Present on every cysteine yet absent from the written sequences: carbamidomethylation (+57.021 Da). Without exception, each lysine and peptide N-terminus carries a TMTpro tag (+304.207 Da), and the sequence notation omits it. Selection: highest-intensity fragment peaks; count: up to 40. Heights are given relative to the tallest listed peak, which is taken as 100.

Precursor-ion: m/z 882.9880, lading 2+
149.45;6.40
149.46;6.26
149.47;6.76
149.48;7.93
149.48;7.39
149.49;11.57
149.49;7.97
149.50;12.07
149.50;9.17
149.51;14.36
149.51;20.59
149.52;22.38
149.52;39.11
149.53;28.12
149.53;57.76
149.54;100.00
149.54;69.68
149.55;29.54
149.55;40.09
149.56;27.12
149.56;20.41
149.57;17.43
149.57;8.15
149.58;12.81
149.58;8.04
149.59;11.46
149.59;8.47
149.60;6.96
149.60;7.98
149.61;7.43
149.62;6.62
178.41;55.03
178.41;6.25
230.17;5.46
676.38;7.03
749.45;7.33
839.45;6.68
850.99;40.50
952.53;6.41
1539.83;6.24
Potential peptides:
#1 LEEYLGSM(ox)AK	0.90
Modified residues: oxidation on M8; Theoretical neutral mass: 1763.9625 Da; Mass error: -0.6 ppm; Share of listed intensity explained: 9%; Bonds covered: 3 of 9; Protein: Exocyst complex component 7 (EXOC7, Q9UPT5); Organism: Homo sapiens; Observed mass: 1763.961 Da; Residues the ladder does not order: L1-E3, G6-K10
Matched peaks: {"b3+": 676.38, "b4+": 839.45, "b5+": 952.53, "y5-CH4SO+": 749.45, "parent-CH4SO++": 850.99}

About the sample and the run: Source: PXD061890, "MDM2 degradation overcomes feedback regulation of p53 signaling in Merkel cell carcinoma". Taxon: Homo sapiens. Digestion of the proteins employed trypsin. Peptides were fragmented with HCD and the spectra were recorded on Orbitrap Fusion Lumos.